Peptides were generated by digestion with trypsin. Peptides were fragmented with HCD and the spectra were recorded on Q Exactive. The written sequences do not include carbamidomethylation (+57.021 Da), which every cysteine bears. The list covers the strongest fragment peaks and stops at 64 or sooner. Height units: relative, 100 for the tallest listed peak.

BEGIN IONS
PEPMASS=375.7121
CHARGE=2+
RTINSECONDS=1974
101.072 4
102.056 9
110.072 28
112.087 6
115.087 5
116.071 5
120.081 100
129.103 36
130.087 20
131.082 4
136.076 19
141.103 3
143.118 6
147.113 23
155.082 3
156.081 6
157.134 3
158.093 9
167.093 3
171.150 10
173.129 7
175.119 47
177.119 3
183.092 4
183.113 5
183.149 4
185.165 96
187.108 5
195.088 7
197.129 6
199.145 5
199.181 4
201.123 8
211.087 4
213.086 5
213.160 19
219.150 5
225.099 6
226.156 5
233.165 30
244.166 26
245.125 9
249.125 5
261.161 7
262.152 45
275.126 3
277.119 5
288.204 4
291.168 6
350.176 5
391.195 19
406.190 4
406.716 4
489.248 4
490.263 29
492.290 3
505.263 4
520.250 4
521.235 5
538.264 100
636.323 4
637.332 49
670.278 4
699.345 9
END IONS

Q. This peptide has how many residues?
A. Length: 7 residues.

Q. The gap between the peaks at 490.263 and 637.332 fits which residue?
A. The difference is 147.069, which corresponds to phenylalanine (F), residue mass 147.068.

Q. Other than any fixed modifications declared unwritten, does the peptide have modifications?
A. None to report.

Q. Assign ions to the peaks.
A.
F immonium	120.08
y6	637.33
y1-H2O	129.10
a2	233.17
y5	490.26
y1	147.11
y1-NH3	130.09
b2	261.16
y3	291.17
y2-NH3	187.11
Q immonium	101.07

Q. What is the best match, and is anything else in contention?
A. IFQASGK (fairly confident, 90%)